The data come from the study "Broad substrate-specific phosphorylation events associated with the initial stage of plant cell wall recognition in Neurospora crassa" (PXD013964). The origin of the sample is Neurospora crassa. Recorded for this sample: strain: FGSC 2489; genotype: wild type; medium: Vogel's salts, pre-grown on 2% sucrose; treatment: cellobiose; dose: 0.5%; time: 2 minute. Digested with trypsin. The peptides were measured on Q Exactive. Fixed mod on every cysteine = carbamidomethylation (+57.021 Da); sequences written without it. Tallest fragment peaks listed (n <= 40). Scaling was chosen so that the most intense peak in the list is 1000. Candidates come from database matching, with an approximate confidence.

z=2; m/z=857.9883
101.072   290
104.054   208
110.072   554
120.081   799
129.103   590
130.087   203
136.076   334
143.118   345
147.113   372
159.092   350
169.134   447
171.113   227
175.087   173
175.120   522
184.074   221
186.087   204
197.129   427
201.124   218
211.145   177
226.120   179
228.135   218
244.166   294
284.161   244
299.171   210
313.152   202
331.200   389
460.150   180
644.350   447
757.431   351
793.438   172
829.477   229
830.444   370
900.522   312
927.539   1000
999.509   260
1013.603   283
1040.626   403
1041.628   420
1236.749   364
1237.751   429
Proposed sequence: TSLTDALLATNGIISPK - 0.90
PTMs: none; Theoretical neutral mass: 1713.9513 Da; Explained intensity: 21%; Backbone bonds with an ion: 6 of 16; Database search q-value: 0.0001; From protein: Ribosome assembly protein 1 (NCU06278, U9W4P8); Protein's organism: Neurospora crassa; Order not fixed by the main ion series: T1-L7, T10-I14
Annotation: 129.103 y1-H2O; 130.087 y1-NH3; 147.113 y1; 244.166 y2; 284.161 b3-H2O; 331.200 y3; 829.477 y8; 900.522 y9; 1013.603 y10